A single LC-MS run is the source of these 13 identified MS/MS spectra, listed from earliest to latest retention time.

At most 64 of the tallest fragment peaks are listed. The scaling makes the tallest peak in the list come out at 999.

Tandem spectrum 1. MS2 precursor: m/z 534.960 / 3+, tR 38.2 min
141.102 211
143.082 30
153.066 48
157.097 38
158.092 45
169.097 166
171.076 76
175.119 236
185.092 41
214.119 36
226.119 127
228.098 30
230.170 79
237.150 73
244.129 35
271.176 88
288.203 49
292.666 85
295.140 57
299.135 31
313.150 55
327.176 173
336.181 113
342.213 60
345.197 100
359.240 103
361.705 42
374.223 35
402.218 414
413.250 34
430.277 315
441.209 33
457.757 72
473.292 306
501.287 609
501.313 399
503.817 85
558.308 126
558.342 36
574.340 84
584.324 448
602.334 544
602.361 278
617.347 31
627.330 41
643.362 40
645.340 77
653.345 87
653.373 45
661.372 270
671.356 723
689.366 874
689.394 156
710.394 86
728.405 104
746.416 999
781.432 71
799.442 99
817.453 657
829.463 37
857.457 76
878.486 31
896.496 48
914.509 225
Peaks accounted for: internal-PA-CO = 141.102, internal-AA = 143.082, internal-GV = 157.097, y1-NH3 = 158.092, internal-PA = 169.097, y1 = 175.119, internal-SP = 185.092, internal-AAA = 214.119, internal-PAG = 226.119, whole tag = 230.170, internal-TAA = 244.129, y2-NH3 = 271.176, y2 = 288.203, internal-SPAG = 313.150, y3-NH3 = 342.213, b1 = 345.197, y3 = 359.240, a2 = 374.223, b2 = 402.218, y4-NH3 = 413.250, y4 = 430.277, y10++ = 457.757, a3 = 473.292, b3 = 501.287, y5 = 501.313, a4 = 574.340, b4-H2O = 584.324, b4 = 602.334, y6 = 602.361, a5 = 661.372, b5-H2O = 671.356, b5 = 689.366, y7 = 689.394, y8-H2O = 728.405, y8 = 746.416, y9-H2O = 799.442, y9 = 817.453, a7 = 829.463, b7 = 857.457, y10-H2O = 896.496, y10 = 914.509
Candidates:
1. (tmt)-DGVTSPAGSTAAALR, probability 99%
PTMs: a TMT 6/10/11-plex tag on the N-terminus
Theoretical neutral mass: 1601.8576 Da
Share of listed intensity explained: 86%
Cleavages seen: 14 of 14
Protein match: Pyrroline-5-carboxylate reductase (P5cr-2, Q9VEJ3)
Precursor neutral mass: 1601.858 Da
Residues whose order the peaks leave open: none

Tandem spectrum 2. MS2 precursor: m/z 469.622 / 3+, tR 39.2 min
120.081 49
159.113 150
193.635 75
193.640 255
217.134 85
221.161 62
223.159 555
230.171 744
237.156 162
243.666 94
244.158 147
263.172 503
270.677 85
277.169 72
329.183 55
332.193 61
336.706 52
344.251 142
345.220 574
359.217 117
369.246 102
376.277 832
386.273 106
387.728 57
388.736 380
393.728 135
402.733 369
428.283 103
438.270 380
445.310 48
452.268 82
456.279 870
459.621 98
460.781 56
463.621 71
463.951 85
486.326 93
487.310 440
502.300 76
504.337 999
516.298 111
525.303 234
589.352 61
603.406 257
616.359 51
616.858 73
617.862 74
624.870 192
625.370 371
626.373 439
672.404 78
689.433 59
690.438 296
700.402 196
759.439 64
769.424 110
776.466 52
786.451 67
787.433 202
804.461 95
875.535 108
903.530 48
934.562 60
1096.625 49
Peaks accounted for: imm F = 120.081, b1++ = 193.640, whole tag = 230.171, b2++ = 237.156, y2-NH3++ = 244.158, b3-NH3++ = 277.169, b4++ = 359.217, y1 = 376.277, b1 = 386.273, b5-H2O++ = 393.728, b5++ = 402.733, a2 = 445.310, b6++ = 452.268, b2-NH3 = 456.279, precursor-H2O+++ = 463.621, precursor-NH3+++ = 463.951, y2-H2O = 486.326, y2-NH3 = 487.310, y2 = 504.337, b7++ = 516.298, y3 = 603.406, y4 = 690.438, b4-NH3 = 700.402, a5 = 776.466, b5-H2O = 786.451, b5-NH3 = 787.433, b5 = 804.461, a6 = 875.535, b6 = 903.530, y6 = 934.562
Candidates:
1. (tmt)-RSPFSVQK(tmt), probability 99%
PTMs: a TMT 6/10/11-plex tag on the N-terminus and a TMT 6/10/11-plex tag on K8
Theoretical neutral mass: 1405.8447 Da
Share of listed intensity explained: 56%
Cleavages seen: 6 of 7
Protein match: Paramyosin, short form (Prm, P35416)
Precursor neutral mass: 1405.844 Da
Residues whose order the peaks leave open: P3-F4

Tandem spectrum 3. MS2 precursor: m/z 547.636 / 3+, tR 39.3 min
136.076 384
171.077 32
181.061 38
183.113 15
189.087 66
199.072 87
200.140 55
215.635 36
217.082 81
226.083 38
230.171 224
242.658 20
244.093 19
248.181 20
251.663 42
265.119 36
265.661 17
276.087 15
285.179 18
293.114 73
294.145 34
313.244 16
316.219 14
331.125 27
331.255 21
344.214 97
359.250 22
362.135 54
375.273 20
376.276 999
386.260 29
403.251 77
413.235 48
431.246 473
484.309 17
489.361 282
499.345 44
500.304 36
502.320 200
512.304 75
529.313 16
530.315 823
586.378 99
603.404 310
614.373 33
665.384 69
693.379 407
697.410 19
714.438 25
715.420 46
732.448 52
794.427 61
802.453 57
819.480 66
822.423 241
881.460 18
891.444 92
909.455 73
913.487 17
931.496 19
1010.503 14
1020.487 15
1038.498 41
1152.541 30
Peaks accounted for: imm Y = 136.076, internal-ES-CO = 189.087, internal-ES-H2O = 199.072, internal-ES = 217.082, internal-EN-H2O = 226.083, whole tag = 230.171, internal-EN = 244.093, internal-YE-CO = 265.119, internal-YE = 293.114, a1 = 316.219, internal-SEN = 331.125, b1 = 344.214, y1-NH3 = 359.250, y1 = 376.276, a2 = 403.251, b2-H2O = 413.235, b2 = 431.246, y2 = 489.361, a3 = 502.320, b3-H2O = 512.304, b3 = 530.315, y3-NH3 = 586.378, y3 = 603.404, a4 = 665.384, b4 = 693.379, y4-H2O = 714.438, y4-NH3 = 715.420, y4 = 732.448, a5 = 794.427, y5-NH3 = 802.453, y5 = 819.480, b5 = 822.423, a6 = 881.460, b6-H2O = 891.444, b6 = 909.455, y6-NH3 = 931.496, a7 = 1010.503, b7-H2O = 1020.487, b7 = 1038.498, b8 = 1152.541
Candidates:
1. (tmt)-NSVYESENIK(tmt), probability 99%
PTMs: a TMT 6/10/11-plex tag on the N-terminus and a TMT 6/10/11-plex tag on K10
Theoretical neutral mass: 1639.8823 Da
Share of listed intensity explained: 90%
Cleavages seen: 9 of 9
Protein match: IP11925p (CT33083, Q9VBT8)
Precursor neutral mass: 1639.886 Da
Residues whose order the peaks leave open: none

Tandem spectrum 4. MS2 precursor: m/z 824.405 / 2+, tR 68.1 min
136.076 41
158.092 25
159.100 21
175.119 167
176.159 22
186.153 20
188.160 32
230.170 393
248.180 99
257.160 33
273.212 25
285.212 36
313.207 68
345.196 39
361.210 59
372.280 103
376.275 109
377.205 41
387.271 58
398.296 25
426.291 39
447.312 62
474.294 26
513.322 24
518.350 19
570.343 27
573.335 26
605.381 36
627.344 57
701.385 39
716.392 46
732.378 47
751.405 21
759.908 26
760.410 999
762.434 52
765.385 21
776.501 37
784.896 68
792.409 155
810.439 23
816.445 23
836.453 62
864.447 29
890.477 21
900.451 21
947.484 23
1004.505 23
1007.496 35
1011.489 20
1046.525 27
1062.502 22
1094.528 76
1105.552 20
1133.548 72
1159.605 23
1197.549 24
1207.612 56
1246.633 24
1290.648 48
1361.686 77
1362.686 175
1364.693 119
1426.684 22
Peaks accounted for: imm Y = 136.076, y1-NH3 = 158.092, y1 = 175.119, whole tag = 230.170, y2-NH3 = 257.160, b1 = 361.210, y3 = 387.271, b2 = 474.294, y5 = 573.335, b5-CH4SO = 701.385, b5 = 765.385, precursor-CH4SO++ = 792.409, b6-CH4SO = 864.447, b7-CH4SO = 1011.489, b9-CH4SO = 1197.549
Candidates:
1. (tmt)-MISGM(ox)YM(ox)GELVR, probability 85%
2. (tmt)-M(ox)ISGMYM(ox)GELVR, probability 5%
The peaks do not settle the modification site.
PTMs: a TMT 6/10/11-plex tag on the N-terminus, oxidation on M5 and oxidation on M7
Theoretical neutral mass: 1646.8033 Da
Share of listed intensity explained: 26%
Cleavages seen: 6 of 11
Precursor neutral mass: 1646.795 Da
Residues whose order the peaks leave open: S3-M5, Y6-M7, G8-E9, L10-V11

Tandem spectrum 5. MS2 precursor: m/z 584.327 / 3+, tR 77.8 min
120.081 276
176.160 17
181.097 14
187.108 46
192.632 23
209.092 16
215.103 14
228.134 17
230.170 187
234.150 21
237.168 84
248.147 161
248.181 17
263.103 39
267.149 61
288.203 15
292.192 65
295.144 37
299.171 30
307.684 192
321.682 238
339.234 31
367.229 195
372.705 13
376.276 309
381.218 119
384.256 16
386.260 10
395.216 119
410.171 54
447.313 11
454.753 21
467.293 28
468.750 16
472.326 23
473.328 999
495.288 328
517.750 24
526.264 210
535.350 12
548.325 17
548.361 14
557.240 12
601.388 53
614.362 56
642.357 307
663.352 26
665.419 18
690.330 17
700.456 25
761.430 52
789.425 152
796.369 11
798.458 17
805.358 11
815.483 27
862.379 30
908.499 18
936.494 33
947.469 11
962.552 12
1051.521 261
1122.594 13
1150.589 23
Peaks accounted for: imm F = 120.081, internal-DV-CO = 187.108, internal-DV = 215.103, internal-VQ = 228.134, whole tag = 230.170, y2++ = 237.168, b2++ = 248.147, internal-FD = 263.103, internal-FF-CO = 267.149, internal-FF = 295.144, b3++ = 321.682, a1 = 339.234, b1 = 367.229, y1 = 376.276, b4++ = 395.216, internal-FFD = 410.171, a2 = 467.293, b5++ = 468.750, y2 = 473.328, b2 = 495.288, b6-NH3++ = 517.750, b6++ = 526.264, internal-FFFD = 557.240, y3 = 601.388, a3 = 614.362, b3 = 642.357, y4 = 700.456, a4 = 761.430, b4 = 789.425, y5-NH3 = 798.458, y5 = 815.483, a5 = 908.499, b5 = 936.494, y6 = 962.552, b6 = 1051.521, a7 = 1122.594, b7 = 1150.589
Candidates:
1. (tmt)-HQFFFDVQPK(tmt), probability 99%
PTMs: a TMT 6/10/11-plex tag on the N-terminus and a TMT 6/10/11-plex tag on K10
Theoretical neutral mass: 1749.9608 Da
Share of listed intensity explained: 85%
Cleavages seen: 9 of 9
Protein match: Scavenger receptor class B member 1 (emp, Q8IGY0)
Precursor neutral mass: 1749.959 Da
Residues whose order the peaks leave open: none

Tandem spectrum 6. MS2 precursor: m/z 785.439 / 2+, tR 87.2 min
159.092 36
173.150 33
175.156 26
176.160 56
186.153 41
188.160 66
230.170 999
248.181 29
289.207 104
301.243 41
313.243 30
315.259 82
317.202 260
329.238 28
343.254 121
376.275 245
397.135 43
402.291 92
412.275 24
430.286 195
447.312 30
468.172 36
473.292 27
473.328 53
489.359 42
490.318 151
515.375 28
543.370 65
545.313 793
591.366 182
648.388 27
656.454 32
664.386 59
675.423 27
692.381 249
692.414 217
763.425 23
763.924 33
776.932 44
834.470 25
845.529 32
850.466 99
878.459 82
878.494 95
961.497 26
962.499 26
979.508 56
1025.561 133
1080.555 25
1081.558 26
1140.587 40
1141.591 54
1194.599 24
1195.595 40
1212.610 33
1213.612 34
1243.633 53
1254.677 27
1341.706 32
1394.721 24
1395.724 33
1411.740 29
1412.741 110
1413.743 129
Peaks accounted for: imm W = 159.092, whole tag = 230.170, a1 = 289.207, b1 = 317.202, y1 = 376.275, a2 = 402.291, b2-H2O = 412.275, b2 = 430.286, y2-NH3 = 473.292, y2 = 490.318, b3 = 545.313, y3 = 591.366, a4 = 664.386, b4 = 692.381, y4 = 692.414, a5 = 850.466, b5 = 878.459, y5 = 878.494, b6-H2O = 961.497, b6-H2O isotope = 962.499, b6 = 979.508, y6 = 1025.561, b7 = 1080.555, b7 isotope = 1081.558, y7 = 1140.587, y7 isotope = 1141.591, b8 = 1194.599
Candidates:
1. (tmt)-SLDFWTTNK(tmt), probability 99%
PTMs: a TMT 6/10/11-plex tag on the N-terminus and a TMT 6/10/11-plex tag on K9
Theoretical neutral mass: 1568.8604 Da
Share of listed intensity explained: 73%
Cleavages seen: 8 of 8
Precursor neutral mass: 1568.863 Da
Residues whose order the peaks leave open: none

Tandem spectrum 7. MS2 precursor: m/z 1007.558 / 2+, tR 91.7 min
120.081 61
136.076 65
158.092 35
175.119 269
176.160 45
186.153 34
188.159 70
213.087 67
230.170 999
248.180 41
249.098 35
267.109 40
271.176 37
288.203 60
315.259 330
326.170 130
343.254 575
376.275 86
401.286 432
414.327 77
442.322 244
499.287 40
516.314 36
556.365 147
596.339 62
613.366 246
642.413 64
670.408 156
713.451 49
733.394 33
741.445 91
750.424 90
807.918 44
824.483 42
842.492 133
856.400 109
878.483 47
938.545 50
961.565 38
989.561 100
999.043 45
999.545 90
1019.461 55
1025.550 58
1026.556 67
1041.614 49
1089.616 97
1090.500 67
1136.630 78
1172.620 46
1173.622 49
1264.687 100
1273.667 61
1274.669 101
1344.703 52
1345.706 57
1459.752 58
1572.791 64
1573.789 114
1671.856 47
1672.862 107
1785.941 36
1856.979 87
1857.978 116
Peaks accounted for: imm F = 120.081, y1-NH3 = 158.092, y1 = 175.119, internal-PD = 213.087, whole tag = 230.170, y2-NH3 = 271.176, y2 = 288.203, a1 = 315.259, internal-PDL = 326.170, b1 = 343.254, y3 = 401.286, a2 = 414.327, b2 = 442.322, y4-NH3 = 499.287, y4 = 516.314, b3 = 556.365, y5-NH3 = 596.339, y5 = 613.366, a4 = 642.413, b4 = 670.408, a5 = 713.451, y6-NH3 = 733.394, b5 = 741.445, y6 = 750.424, b6-H2O = 824.483, b6 = 842.492, y7 = 878.483, a7 = 961.565, b7 = 989.561, precursor-NH3++ = 999.043, precursor-NH3++ isotope = 999.545, y8 = 1025.550, y8 isotope = 1026.556, b8 = 1136.630, y9 = 1172.620, y9 isotope = 1173.622, b9 = 1264.687, y10 = 1273.667, y11 = 1344.703, y11 isotope = 1345.706, y13 = 1572.791, y13 isotope = 1573.789, y14 = 1671.856
Candidates:
1. (tmt)-LVNNATFFQHPDLIR, probability 99%
PTMs: a TMT 6/10/11-plex tag on the N-terminus
Theoretical neutral mass: 2013.0999 Da
Share of listed intensity explained: 80%
Cleavages seen: 14 of 14
Protein match: Ryanodine receptor (RyR, Q24498)
Precursor neutral mass: 2013.101 Da
Residues whose order the peaks leave open: none

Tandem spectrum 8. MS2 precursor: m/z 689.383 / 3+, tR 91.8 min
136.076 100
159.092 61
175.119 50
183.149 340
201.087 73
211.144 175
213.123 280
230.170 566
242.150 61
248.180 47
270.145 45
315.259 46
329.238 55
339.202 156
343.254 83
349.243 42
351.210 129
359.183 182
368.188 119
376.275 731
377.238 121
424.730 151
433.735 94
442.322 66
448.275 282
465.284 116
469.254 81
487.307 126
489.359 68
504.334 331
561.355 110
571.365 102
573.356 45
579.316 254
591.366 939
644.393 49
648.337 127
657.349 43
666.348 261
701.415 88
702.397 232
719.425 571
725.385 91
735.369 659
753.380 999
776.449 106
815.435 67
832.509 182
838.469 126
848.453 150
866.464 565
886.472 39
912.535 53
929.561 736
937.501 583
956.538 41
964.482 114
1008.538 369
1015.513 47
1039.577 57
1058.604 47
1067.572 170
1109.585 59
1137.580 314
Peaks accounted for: internal-PL-CO = 183.149, internal-AE = 201.087, internal-PL = 211.144, whole tag = 230.170, internal-LQ = 242.150, internal-PLQ = 339.202, a1 = 349.243, y4-H2O++ = 351.210, y1 = 376.275, b1 = 377.238, b2 = 448.275, y6++ = 465.284, y2-NH3 = 487.307, y2 = 504.334, y3-H2O = 573.356, b3 = 579.316, y3 = 591.366, b4-H2O = 648.337, b4 = 666.348, y4-H2O = 701.415, y4-NH3 = 702.397, y4 = 719.425, a5 = 725.385, b5-H2O = 735.369, b5 = 753.380, y5 = 832.509, a6 = 838.469, b6-H2O = 848.453, b6 = 866.464, y6-NH3 = 912.535, y6 = 929.561, b7 = 937.501, b8 = 1008.538, y7 = 1058.604, a9 = 1109.585, b9 = 1137.580
Candidates:
1. (tmt)-FAMSSLAAEPLQSQK(tmt), probability 99%
PTMs: a TMT 6/10/11-plex tag on the N-terminus and a TMT 6/10/11-plex tag on K15
Theoretical neutral mass: 2065.1284 Da
Share of listed intensity explained: 81%
Cleavages seen: 14 of 14
Precursor neutral mass: 2065.127 Da
Residues whose order the peaks leave open: none

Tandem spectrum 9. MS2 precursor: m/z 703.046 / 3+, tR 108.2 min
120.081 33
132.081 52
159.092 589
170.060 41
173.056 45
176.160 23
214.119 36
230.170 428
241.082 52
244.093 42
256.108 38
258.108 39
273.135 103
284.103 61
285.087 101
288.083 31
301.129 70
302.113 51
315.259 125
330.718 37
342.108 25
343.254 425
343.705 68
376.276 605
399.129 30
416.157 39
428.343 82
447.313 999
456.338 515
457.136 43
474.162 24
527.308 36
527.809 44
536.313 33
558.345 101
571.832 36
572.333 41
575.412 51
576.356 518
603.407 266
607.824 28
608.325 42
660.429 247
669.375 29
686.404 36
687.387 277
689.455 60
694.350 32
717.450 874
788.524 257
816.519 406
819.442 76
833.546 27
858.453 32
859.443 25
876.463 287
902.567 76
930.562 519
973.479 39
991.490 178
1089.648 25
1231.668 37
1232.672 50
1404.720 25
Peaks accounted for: imm F = 120.081, imm W = 159.092, internal-DG = 173.056, internal-VN = 214.119, whole tag = 230.170, internal-DQ = 244.093, internal-QE = 258.108, internal-NW-CO = 273.135, internal-DGD = 288.083, internal-NW = 301.129, internal-WD = 302.113, a1 = 315.259, b1 = 343.254, y4-H2O++ = 343.705, y1 = 376.276, internal-NWD = 416.157, a2 = 428.343, y2 = 447.313, b2 = 456.338, internal-WDGD = 474.162, y3-H2O = 558.345, a3 = 575.412, y3 = 576.356, b3 = 603.407, b4 = 660.429, y4-H2O = 686.404, y4-NH3 = 687.387, a5 = 689.455, b5 = 717.450, a6 = 788.524, b6 = 816.519, y5 = 819.442, y6-H2O = 858.453, y6-NH3 = 859.443, y6 = 876.463, a7 = 902.567, b7 = 930.562, y7-H2O = 973.479, y7 = 991.490, b9 = 1231.668, b9 isotope = 1232.672
Candidates:
1. (tmt)-LIFGGVNWDGDQEAK(tmt), probability 99%
PTMs: a TMT 6/10/11-plex tag on the N-terminus and a TMT 6/10/11-plex tag on K15
Theoretical neutral mass: 2106.1151 Da
Share of listed intensity explained: 91%
Cleavages seen: 13 of 14
Protein match: ADP-ribosylation factor-like protein 6-interacting protein 1 (Arl6IP1, Q9VES1)
Precursor neutral mass: 2106.116 Da
Residues whose order the peaks leave open: D11-Q12

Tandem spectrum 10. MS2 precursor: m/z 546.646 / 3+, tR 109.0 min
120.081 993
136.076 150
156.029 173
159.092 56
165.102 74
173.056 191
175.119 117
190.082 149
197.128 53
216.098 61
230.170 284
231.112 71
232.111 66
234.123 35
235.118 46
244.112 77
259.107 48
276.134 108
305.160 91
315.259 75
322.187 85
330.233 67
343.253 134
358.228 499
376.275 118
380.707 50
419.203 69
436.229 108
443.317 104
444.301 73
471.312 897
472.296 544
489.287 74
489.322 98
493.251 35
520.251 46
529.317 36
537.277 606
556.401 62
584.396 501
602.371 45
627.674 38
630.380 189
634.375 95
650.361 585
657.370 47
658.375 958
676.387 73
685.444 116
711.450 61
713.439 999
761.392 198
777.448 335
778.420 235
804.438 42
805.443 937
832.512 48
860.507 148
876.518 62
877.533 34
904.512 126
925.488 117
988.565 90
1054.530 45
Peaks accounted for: imm F = 120.081, y1 = 175.119, internal-TN = 216.098, whole tag = 230.170, internal-FQ = 276.134, y2-NH3 = 305.160, y2 = 322.187, a1 = 330.233, b1 = 358.228, y6-H2O++ = 380.707, y3-NH3 = 419.203, y3 = 436.229, a2 = 443.317, b2 = 471.312, y4-NH3 = 520.251, y4 = 537.277, a3 = 556.401, b3 = 584.396, y5 = 650.361, a4 = 685.444, b4 = 713.439, y6-NH3 = 761.392, y6 = 778.420, a5 = 832.512, b5 = 860.507, y7 = 925.488, b6 = 988.565, y8 = 1054.530
Candidates:
1. (tmt)-QLLEFQITNFR, probability 99%
PTMs: a TMT 6/10/11-plex tag on the N-terminus
Theoretical neutral mass: 1636.9140 Da
Share of listed intensity explained: 57%
Cleavages seen: 10 of 10
Protein match: Calcium-dependent secretion activator (Cadps, Q9NHE5)
Precursor neutral mass: 1636.916 Da
Residues whose order the peaks leave open: none

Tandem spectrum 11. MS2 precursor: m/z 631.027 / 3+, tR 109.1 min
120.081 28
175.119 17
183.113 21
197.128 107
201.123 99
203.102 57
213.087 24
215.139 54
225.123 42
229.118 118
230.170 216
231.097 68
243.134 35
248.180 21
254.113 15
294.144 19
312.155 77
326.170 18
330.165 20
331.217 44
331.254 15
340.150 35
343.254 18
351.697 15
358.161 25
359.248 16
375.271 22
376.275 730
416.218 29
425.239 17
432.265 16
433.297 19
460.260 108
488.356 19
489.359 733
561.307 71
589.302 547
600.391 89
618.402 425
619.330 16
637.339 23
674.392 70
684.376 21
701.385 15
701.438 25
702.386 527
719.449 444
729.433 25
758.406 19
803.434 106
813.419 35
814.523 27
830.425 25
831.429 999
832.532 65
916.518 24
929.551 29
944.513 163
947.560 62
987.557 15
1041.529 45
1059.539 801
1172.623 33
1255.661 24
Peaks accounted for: internal-LT-H2O = 197.128, internal-LD-CO = 201.123, internal-TE-CO = 203.102, internal-TE-H2O = 213.087, internal-LT = 215.139, internal-EL-H2O = 225.123, internal-LD = 229.118, whole tag = 230.170, internal-TE = 231.097, internal-EL = 243.134, internal-DLT-H2O = 312.155, internal-DLT = 330.165, b1 = 331.217, internal-ELD-H2O = 340.150, internal-ELD = 358.161, y1-NH3 = 359.248, y1 = 376.275, a2 = 432.265, b2 = 460.260, y2 = 489.359, a3 = 561.307, b3 = 589.302, y3-H2O = 600.391, y3 = 618.402, a4 = 674.392, b4-H2O = 684.376, y4-H2O = 701.438, b4 = 702.386, y4 = 719.449, a5 = 803.434, b5-H2O = 813.419, y5-H2O = 814.523, b5 = 831.429, y5 = 832.532, a6 = 916.518, y6-H2O = 929.551, b6 = 944.513, y6 = 947.560, b7-H2O = 1041.529, b7 = 1059.539, b8 = 1172.623, b9-H2O = 1255.661
Candidates:
1. (tmt)-TEELELDLTELK(tmt), probability 99%
PTMs: a TMT 6/10/11-plex tag on the N-terminus and a TMT 6/10/11-plex tag on K12
Theoretical neutral mass: 1890.0603 Da
Share of listed intensity explained: 94%
Cleavages seen: 11 of 11
Protein match: FI19713p1 (Tmf, Q9W3V2)
Precursor neutral mass: 1890.059 Da
Residues whose order the peaks leave open: none

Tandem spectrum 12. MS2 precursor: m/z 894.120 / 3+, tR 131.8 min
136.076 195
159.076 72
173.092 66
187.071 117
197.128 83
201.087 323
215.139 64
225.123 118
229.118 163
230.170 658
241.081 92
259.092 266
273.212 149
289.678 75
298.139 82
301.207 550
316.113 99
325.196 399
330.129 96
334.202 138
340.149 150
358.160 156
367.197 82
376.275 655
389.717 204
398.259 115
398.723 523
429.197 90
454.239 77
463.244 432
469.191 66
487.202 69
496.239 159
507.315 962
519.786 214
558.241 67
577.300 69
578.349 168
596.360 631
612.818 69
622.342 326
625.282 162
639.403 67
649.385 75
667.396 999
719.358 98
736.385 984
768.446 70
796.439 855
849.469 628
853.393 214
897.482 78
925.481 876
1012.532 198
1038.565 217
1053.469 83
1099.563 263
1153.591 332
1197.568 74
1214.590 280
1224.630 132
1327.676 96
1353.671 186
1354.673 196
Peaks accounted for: imm Y = 136.076, internal-DA-CO = 159.076, internal-TA = 173.092, internal-DA = 187.071, internal-AE = 201.087, internal-LD = 229.118, whole tag = 230.170, internal-EE-H2O = 241.081, internal-EE = 259.092, a1 = 273.212, b1 = 301.207, internal-DAE = 316.113, internal-AEE = 330.129, internal-ELD-H2O = 340.149, internal-ELD = 358.160, internal-PPTA = 367.197, y1 = 376.275, b2 = 398.259, internal-ELDA = 429.197, internal-EELD = 487.202, internal-PPTAE = 496.239, y2 = 507.315, b4-H2O = 578.349, b4 = 596.360, y3 = 622.342, internal-PPTAEE = 625.282, a5 = 639.403, b5-H2O = 649.385, b5 = 667.396, y4-NH3 = 719.358, y4 = 736.385, a6 = 768.446, b6 = 796.439, y5 = 849.469, a7 = 897.482, b7 = 925.481, y6 = 1012.532, b8 = 1038.565, y7 = 1099.563, b9 = 1153.591, y8-NH3 = 1197.568, y8 = 1214.590, b10 = 1224.630, y9 = 1327.676, b11 = 1353.671, b11 isotope = 1354.673
Candidates:
1. (tmt)-APPTAEELDAELDSYINDMK(tmt), probability 99%
PTMs: a TMT 6/10/11-plex tag on the N-terminus and a TMT 6/10/11-plex tag on K20
Theoretical neutral mass: 2679.3355 Da
Share of listed intensity explained: 82%
Cleavages seen: 18 of 19
Protein match: LD24793p (Ref1, Q9V3E7)
Precursor neutral mass: 2679.338 Da
Residues whose order the peaks leave open: P3-T4

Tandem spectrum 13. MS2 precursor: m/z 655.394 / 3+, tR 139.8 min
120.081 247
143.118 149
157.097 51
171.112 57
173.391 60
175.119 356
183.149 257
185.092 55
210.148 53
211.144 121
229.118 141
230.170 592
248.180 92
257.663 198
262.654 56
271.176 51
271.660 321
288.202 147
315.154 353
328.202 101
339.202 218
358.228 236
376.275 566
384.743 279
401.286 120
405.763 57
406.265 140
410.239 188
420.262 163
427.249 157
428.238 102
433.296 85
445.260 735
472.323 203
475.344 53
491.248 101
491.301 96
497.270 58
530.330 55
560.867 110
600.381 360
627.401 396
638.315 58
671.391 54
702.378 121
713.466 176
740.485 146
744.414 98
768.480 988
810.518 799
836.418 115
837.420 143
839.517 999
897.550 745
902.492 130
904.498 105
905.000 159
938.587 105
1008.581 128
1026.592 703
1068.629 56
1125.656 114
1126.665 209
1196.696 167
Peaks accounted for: internal-AV-CO = 143.118, internal-SP-CO = 157.097, internal-AV = 171.112, y1 = 175.119, internal-PI-CO = 183.149, internal-SP = 185.092, internal-PI = 211.144, internal-VE = 229.118, whole tag = 230.170, y2-NH3 = 271.176, y2 = 288.202, internal-PLQ = 339.202, b1 = 358.228, y3 = 401.286, y7++ = 405.763, internal-PLQA = 410.239, b2-H2O = 427.249, b2-NH3 = 428.238, b2 = 445.260, y4 = 472.323, y5 = 600.381, y6 = 713.466, a5 = 740.485, b5 = 768.480, y7 = 810.518, b6 = 839.517, y8 = 897.550, b7 = 938.587, y9-H2O = 1008.581, y9 = 1026.592, y10 = 1125.656, y11 = 1196.696
Candidates:
1. (tmt)-QSPILAVESPLQAILR, probability 99%
PTMs: a TMT 6/10/11-plex tag on the N-terminus
Theoretical neutral mass: 1963.1669 Da
Share of listed intensity explained: 66%
Cleavages seen: 13 of 15
Precursor neutral mass: 1963.160 Da
Residues whose order the peaks leave open: P3-L5

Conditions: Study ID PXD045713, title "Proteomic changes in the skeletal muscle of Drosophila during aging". Species of origin: Drosophila melanogaster. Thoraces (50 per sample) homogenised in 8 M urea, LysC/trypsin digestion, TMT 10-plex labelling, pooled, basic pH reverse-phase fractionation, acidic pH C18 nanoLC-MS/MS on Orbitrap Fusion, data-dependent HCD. Experimental condition: run type: fraction series; strain: w1118; material: thorax (skeletal muscle), male; mixed conditions: age 1 week and 8 weeks; fraction: 7. The digest was prepared with trypsin. Mass spectrometer Orbitrap Fusion, fragmentation HCD.